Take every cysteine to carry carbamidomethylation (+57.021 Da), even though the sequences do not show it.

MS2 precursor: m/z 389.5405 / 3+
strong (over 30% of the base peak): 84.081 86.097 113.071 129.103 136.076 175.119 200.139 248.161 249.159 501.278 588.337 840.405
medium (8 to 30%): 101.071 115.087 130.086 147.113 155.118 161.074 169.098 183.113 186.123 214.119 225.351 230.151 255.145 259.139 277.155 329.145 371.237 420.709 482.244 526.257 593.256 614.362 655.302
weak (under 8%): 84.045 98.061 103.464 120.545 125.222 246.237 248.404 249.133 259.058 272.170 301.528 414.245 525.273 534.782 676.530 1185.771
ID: VNIGKEYDTK
Certainty: high, 99%
Not ruled out: n/a
Matched intensity: 47%; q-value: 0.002; From protein: Substrate-binding domain-containing protein (OGH68_29060, A0ABY6IDM4); Protein's organism: Streptomyces peucetius; Measured neutral mass: 1165.600 Da; Order taken from the database: V1-N2, G4-K5, Y7-D8
Ion assignments: y1 (147.113), y2 (248.161), y4 (526.257), y5 (655.302), y7 (840.405), y7^2+ (420.709), b2 (214.119), y1-H2O (129.103), y1-NH3 (130.086), y2-H2O (230.151), y9-H2O^2+ (525.273), a2 (186.123), imm E-H2O (84.045), imm K-NH3 (84.081), imm L/I (86.097), imm Y (136.076)

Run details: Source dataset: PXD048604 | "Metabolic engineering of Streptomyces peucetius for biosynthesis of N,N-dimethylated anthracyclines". This one is from Streptomyces peucetius subsp. caesius. Proteins were digested with trypsin. Instrument: Q Exactive HF (fragmentation by HCD).